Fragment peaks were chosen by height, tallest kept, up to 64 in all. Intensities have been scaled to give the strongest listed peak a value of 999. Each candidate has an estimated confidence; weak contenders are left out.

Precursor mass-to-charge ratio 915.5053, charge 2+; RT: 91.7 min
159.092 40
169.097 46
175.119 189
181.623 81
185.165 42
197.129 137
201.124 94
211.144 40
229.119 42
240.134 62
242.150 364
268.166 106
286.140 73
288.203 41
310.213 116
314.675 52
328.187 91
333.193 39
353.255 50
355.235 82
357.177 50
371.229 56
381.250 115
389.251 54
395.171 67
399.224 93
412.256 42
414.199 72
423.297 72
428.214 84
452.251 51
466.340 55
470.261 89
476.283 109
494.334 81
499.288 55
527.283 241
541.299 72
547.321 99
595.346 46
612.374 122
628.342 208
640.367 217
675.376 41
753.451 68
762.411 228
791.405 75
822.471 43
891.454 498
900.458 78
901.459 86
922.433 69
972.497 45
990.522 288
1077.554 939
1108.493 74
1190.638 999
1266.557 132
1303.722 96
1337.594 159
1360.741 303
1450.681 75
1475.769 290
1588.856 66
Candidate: AAVLDGILSVESQASTIR
Match probability: 99%
Modifications: none | Formula: C78H136N22O28 | Mass error: +3.6 ppm | Matched intensity: 70% | Protein's organism: Cricetulus griseus | Residues the ladder does not order: A1-V3
Peak annotations: {"175.119": "y1", "201.124": "internal-LS", "229.119": "internal-LD", "242.150": "b3", "286.140": "internal-LDG", "288.203": "y2", "328.187": "internal-VLD", "355.235": "b4", "371.229": "internal-GILS", "389.251": "y3", "399.224": "internal-AVLD", "452.251": "b5-H2O", "470.261": "b5", "476.283": "y4", "499.288": "a6", "527.283": "b6", "547.321": "y5", "612.374": "a7", "640.367": "b7", "675.376": "y6", "753.451": "b8", "762.411": "y7", "822.471": "b9-H2O", "891.454": "y8", "990.522": "y9", "1077.554": "y10", "1190.638": "y11", "1303.722": "y12", "1360.741": "y13", "1475.769": "y14", "1588.856": "y15"}
Likely also present: APVLLAGTADGNTWMWK (2+, m/z 915.97): b2 169.097, b3 268.166, y2 333.193, b4 381.250, b5 494.334, y9 1108.493, y11 1266.557, y12 1337.594, y13 1450.681

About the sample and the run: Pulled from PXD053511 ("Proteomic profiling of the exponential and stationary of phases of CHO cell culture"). Material from Cricetulus griseus was analysed. Cells treated briefly with cycloheximide, pelleted, RIPA lysis with sonication, semi-automated SP3 tryptic digestion; nano-LC C18 (50 cm PepMap) 140 min gradient, Orbitrap Eclipse positive-mode DDA with HCD, Orbitrap MS2. Recorded for this sample: strain: CHO-K1GS (non-antibody producing); material: cell pellet; medium: CD FortiCHO with 4 mM L-glutamine; treatment: cycloheximide before harvest; dose: 100 µg/ml for 5 min; time: 96 h (exponential phase). Cleaved with trypsin. Acquisition: HCD on Orbitrap Eclipse.